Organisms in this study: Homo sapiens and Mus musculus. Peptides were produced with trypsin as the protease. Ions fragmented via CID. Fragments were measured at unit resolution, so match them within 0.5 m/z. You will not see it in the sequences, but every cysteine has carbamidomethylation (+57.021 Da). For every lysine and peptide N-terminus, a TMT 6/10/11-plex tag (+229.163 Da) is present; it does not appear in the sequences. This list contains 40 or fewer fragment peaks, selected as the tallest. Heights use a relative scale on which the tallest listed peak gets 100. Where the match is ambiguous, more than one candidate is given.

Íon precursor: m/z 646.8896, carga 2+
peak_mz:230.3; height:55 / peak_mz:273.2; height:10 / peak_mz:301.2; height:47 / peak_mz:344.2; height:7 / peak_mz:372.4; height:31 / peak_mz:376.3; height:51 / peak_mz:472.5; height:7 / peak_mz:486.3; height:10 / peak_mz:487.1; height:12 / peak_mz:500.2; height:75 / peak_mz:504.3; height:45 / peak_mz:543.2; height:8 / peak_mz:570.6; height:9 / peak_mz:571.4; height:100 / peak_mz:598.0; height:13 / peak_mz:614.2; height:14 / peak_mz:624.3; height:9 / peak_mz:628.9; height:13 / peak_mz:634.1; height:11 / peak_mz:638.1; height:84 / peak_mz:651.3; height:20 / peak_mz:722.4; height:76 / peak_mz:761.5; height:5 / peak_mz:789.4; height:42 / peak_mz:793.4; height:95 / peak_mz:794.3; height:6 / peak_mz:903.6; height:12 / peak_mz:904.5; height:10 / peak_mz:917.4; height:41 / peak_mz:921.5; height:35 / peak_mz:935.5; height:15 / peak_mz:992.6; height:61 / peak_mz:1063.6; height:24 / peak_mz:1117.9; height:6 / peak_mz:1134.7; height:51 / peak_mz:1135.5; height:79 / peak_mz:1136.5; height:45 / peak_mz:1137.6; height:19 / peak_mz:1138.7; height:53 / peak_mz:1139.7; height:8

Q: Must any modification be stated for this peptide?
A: No, nothing to report.

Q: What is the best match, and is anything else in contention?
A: AAQAAFQK
Estimated confidence: 0.99

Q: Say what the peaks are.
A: a1 273.2 | b1 301.2 | a2 344.2 | b2 372.4 | y1 376.3 | y2-H2O 486.3 | b3 500.2 | y2 504.3 | a4 543.2 | b4 571.4 | b5-H2O 624.3 | prec-H2O²⁺ 638.1 | y3 651.3 | y4 722.4 | a6 761.5 | b6 789.4 | y5 793.4 | y5 iso1 794.3 | b7 917.4 | y6 921.5 | y7 992.6

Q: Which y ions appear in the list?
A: y1, y2, y3, y4, y5, y6 and y7.